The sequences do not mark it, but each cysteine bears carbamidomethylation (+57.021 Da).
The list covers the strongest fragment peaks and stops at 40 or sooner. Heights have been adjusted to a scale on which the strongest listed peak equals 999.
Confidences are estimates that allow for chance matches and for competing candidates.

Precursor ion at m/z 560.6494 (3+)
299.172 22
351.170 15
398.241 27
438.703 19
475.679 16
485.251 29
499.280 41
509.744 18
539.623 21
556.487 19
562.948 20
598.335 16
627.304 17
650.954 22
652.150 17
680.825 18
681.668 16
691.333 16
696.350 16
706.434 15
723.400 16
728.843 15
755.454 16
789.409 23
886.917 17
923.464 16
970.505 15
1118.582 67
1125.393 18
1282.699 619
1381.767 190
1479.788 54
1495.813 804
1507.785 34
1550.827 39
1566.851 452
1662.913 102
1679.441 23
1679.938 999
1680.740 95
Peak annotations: 627.304 is y5 | 485.251 is y7^2 +K[+86.0368]Q | 598.335 is y9^2 +IL | 1282.699 is y10 +S | 1381.767 is y11 +V | 1495.813 is y12 +N | 1566.851 is y13 +A | 299.172 is b3 +IAN | 398.241 is b4 +V | 1679.938 is parent
First choice: IANVSILK[+86.0368]QHEVDK
Confidence: 85%
Precursor error: +0.6 ppm
Organism: Mus musculus
Measured neutral mass: 1678.926 Da

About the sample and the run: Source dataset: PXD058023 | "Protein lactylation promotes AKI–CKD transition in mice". Source organism: Mus musculus. Conditions of this sample: material: kidney. The enzyme used for digestion was trypsin. MS/MS acquired on timsTOF Pro. Note that fragments of known charge are reported as if singly charged.